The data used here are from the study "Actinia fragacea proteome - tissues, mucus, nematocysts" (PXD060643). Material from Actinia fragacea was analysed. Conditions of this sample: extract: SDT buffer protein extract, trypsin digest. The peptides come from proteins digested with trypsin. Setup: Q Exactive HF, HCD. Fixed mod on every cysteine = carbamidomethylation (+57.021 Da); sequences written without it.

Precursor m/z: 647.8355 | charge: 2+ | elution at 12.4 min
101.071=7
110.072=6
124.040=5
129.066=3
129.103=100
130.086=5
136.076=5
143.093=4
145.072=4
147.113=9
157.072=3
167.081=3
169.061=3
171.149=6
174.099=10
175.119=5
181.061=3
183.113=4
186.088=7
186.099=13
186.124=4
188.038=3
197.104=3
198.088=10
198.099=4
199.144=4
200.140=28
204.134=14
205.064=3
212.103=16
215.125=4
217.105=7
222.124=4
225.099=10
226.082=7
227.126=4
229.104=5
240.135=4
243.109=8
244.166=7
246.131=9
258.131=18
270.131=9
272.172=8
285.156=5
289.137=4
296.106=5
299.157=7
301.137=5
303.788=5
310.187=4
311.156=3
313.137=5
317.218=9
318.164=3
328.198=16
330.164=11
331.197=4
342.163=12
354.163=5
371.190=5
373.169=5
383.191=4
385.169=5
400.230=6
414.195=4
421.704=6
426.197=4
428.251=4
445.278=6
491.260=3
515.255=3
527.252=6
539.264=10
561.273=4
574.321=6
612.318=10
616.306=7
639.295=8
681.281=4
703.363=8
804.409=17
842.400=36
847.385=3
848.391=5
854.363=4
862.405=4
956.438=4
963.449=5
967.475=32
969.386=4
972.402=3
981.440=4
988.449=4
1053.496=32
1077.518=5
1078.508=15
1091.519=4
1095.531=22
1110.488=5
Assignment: AKQYTEEQLGK (confidence 0.99)
Modified residues: none
Monoisotopic mass: 1293.6565 Da
Explained intensity: 42%
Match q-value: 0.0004
Protein: Endophilin-B1-like isoform X1 (LOC116304926, A0A6P8IU63)
Position in protein: 34-44
Observed mass: 1293.656 Da
Peak labels:
ion	m/z
immonium Q	101.071
y1-H2O	129.103
y1-NH3	130.086
immonium Y	136.076
y1	147.113
b2-NH3	183.113
y2-H2O	186.124
b2	200.140
y2	204.134
b3-H2O	310.187
y3	317.218
b3	328.198
EQL internal	371.190
y4-NH3	428.251
y4	445.278
b4	491.260
y9-H2O++	539.264
y5	574.321
y10++	612.318
y6	703.363
y7	804.409
y8	967.475
y9-H2O	1077.518
y9-NH3	1078.508
y9	1095.531
Further peaks fit a co-eluting peptide: QNPNPETDQPR, 2+, precursor 648.30. Ions: y1 175.119, b2 243.109, y2 272.172, y3 400.230, y4 515.255, y5 616.306, y7 842.400, y8 956.438, y9 1053.496